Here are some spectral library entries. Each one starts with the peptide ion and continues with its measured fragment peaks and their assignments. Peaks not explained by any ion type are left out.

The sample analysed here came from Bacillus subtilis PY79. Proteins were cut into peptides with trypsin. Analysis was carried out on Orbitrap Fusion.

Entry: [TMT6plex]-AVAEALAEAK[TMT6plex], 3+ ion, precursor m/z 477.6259
102.055(50) <immonium E>; 157.134(35) <int AL-28>
173.093(56) <int AE-28>; 183.077(15) <int AE-18>
185.129(18) <int AL>; 201.088(55) <int AE>
230.171(212) <whole tag>; 273.213(21) <a1>
301.208(80) <b1>; 372.282(23) <a2>
376.277(489) <y1>; 400.277(134) <b2>
443.319(11) <a3>; 447.314(486) <y2>
471.315(192) <b3>; 558.347(75) <y3-18>
572.363(85) <a4>; 576.357(292) <y3>
600.357(871) <b4>; 629.384(19) <y4-18>
643.400(99) <a5>; 647.395(255) <y4>
653.384(13) <b5-18>; 671.395(999) <b5>
756.484(25) <a6>; 760.480(18) <y5>
784.478(121) <b6>; 855.516(29) <b7>
Confidence: 99%